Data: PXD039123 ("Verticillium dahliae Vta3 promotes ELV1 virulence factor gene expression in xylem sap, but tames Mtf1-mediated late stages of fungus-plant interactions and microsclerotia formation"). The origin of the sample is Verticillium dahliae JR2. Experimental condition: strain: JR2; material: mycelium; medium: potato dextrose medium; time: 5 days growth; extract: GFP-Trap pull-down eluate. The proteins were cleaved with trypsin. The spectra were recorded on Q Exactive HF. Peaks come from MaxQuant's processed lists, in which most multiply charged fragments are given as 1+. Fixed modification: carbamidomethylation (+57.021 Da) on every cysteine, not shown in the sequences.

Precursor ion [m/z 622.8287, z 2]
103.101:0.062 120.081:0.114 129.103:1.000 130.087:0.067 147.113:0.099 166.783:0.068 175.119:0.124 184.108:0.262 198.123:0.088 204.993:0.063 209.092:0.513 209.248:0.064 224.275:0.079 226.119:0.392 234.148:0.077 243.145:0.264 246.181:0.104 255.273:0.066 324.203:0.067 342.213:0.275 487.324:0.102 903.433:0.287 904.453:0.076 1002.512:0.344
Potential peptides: {"NKVDDADLQVK": "99%"}
Formula: C52H89N15O20; Share of listed intensity explained: 64%; Protein match: serine--tRNA ligase (BJF96_g4712, A0A2J8DV40); Protein positions: 69-79; Organism: Verticillium dahliae; Neutral mass: 1243.643 Da
Peaks accounted for:
129.103	y1-H2O+
130.087	y1-NH3+
147.113	y1+
226.119	b2-NH3+
243.145	b2+
246.181	y2+
324.203	b3-H2O+
342.213	b3+
487.324	y4+
903.433	y8+
1002.512	y9+